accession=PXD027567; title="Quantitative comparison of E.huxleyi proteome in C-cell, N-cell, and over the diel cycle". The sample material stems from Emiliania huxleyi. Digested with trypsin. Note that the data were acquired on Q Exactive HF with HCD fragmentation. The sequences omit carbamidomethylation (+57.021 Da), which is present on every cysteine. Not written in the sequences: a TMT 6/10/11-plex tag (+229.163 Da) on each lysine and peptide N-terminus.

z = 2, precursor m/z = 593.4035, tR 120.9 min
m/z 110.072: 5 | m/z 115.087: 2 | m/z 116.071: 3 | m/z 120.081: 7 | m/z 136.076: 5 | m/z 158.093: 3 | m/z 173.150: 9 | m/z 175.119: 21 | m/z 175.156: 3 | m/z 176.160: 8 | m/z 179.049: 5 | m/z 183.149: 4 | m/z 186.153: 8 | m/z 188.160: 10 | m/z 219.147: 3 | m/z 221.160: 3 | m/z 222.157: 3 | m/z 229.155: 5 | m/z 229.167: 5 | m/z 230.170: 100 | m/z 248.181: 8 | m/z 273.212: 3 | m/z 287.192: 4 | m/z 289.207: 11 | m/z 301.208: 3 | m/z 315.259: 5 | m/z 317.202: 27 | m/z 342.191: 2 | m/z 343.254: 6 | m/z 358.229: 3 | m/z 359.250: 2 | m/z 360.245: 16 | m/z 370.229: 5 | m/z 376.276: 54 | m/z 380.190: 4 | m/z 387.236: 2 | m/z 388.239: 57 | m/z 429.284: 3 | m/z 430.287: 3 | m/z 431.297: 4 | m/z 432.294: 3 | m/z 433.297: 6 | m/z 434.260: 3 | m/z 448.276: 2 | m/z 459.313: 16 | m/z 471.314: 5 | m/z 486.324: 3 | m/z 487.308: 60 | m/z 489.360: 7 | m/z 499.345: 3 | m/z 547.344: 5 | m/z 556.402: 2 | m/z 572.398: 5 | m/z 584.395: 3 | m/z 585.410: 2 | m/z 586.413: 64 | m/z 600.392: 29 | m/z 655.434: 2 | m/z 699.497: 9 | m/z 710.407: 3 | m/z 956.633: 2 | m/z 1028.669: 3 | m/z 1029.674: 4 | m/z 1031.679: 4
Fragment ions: 230.170 is cleaved tag; 289.207 is a1+; 317.202 is b1+; 359.250 is y1-NH3+; 360.245 is a2+; 370.229 is b2-H2O+; 376.276 is y1+; 388.239 is b2+; 459.313 is a3+; 487.308 is b3+; 489.360 is y2+; 572.398 is a4+; 584.395 is parent-H2O++; 586.413 is y3+; 600.392 is b4+; 699.497 is y4+
ID: SAVLPLK (prob. 99%)
Theoretical neutral mass: 1184.7898 Da
Precursor mass error: +2.2 ppm
Matched intensity: 68%
Protein: Bifunctional phosphoribosylaminoimidazolecarboxamide formyltransferase (EMIHUDRAFT_424199, R1ELN4)
Order not shown by the fragments: none